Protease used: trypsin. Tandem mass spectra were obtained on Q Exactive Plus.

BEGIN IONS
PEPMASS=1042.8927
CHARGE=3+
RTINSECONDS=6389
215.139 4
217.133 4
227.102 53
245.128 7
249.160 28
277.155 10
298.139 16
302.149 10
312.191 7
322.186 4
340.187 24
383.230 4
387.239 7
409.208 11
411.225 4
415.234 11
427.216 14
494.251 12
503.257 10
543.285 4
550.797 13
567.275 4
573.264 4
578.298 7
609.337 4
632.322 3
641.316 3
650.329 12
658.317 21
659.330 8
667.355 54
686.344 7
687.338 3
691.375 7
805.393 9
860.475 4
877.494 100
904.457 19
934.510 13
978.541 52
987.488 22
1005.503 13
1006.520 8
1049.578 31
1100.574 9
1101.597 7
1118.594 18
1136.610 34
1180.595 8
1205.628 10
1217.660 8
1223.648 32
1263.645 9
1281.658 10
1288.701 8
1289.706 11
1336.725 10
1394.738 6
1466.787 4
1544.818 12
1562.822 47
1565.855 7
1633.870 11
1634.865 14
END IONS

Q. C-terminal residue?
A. R = arginine.

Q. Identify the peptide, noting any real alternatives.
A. YIPFGIGADFVTLVAPELSSATPIPTFFR
ID confidence: 99%

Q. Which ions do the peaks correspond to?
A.
internal-TL 215.139
internal-PF-CO 217.133
internal-PE 227.102
internal-PF 245.128
a2 249.160
b2 277.155
internal-APE 298.139
internal-PFG 302.149
internal-TPI 312.191
y2 322.186
internal-PEL 340.187
internal-ATPI 383.230
internal-APEL 411.225
internal-IPFG 415.234
internal-PELS 427.216
b5 578.298
y5-NH3 650.329
y5 667.355
b6 691.375
y7-NH3 860.475
y7 877.494
y8 978.541
y9 1049.578
y10-H2O 1118.594
y10 1136.610
b11 1180.595
y11-H2O 1205.628
y11 1223.648
b12-H2O 1263.645
b12 1281.658
y12 1336.725
b13 1394.738
y14-H2O 1544.818
y14 1562.822
y15 1633.870
y15 13C 1634.865

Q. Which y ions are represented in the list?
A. y2, y5, y7, y8, y9, y10, y11, y12, y14 and y15.

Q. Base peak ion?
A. The ion y7 accounts for m/z 877.494: the last 7 residues (PIPTFFR), charge 1+.

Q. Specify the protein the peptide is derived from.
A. Methyltransferase FkbM domain-containing protein (PTTT1_LOCUS11738, A0A8J9SYX7), residues 11 to 39.